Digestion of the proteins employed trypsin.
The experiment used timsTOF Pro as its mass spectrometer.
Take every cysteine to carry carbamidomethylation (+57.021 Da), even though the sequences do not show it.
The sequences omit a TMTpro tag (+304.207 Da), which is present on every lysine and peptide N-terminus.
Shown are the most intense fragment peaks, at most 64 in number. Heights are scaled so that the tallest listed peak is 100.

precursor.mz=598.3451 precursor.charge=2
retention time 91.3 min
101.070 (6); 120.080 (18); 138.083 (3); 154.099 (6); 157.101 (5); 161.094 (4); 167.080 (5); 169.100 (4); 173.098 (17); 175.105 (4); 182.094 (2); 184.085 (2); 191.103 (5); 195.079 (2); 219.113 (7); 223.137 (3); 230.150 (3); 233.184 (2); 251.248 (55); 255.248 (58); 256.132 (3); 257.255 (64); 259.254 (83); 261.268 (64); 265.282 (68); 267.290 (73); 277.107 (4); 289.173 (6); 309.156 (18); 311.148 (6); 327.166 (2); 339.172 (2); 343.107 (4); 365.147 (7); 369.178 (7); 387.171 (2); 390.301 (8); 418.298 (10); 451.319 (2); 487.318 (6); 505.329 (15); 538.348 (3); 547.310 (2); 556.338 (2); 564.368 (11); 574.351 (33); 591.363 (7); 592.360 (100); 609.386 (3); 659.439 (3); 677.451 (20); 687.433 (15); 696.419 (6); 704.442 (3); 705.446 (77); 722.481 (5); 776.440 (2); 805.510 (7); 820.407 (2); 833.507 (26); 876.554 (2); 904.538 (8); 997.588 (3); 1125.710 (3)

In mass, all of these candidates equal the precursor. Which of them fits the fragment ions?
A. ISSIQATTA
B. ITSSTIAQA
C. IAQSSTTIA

A, peptide ISSIQATTA.

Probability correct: 99%
Matched peaks: 191.103 = y2, 418.298 = b1, 505.329 = b2, 592.360 = b3, 705.446 = b4, 833.507 = b5, 904.538 = b6, 487.318 = b2-H2O, 574.351 = b3-H2O, 687.433 = b4-H2O, 390.301 = a1, 564.368 = a3, 677.451 = a4, 805.510 = a5, 101.070 = imm. Q